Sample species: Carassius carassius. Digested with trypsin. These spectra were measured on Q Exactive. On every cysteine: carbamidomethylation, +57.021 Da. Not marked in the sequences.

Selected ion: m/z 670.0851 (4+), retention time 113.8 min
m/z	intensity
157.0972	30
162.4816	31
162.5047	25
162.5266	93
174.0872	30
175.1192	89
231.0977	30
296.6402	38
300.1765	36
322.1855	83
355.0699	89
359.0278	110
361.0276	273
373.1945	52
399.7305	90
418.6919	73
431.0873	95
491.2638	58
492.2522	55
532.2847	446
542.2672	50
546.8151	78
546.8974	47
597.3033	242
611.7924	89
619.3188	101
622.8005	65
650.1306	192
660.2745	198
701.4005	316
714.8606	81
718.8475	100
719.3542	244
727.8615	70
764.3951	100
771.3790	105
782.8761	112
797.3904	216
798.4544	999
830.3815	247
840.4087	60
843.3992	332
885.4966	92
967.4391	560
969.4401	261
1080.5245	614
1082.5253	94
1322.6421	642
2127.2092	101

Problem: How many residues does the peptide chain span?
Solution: Residue count: 23.

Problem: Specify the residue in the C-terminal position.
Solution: K, lysine.

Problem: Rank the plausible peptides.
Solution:
#1 DRLCDVAHLLENQNNSPPICLAK, 99%

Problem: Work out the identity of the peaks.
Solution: 322.1855 -> internal-AHL, 399.7305 -> y7++, 491.2638 -> y4, 597.3033 -> b10++, 660.2745 -> b5, 701.4005 -> y6, 718.8475 -> b12++, 782.8761 -> b13++, 798.4544 -> y7, 830.3815 -> b7, 967.4391 -> b8, 1080.5245 -> b9, 1322.6421 -> b11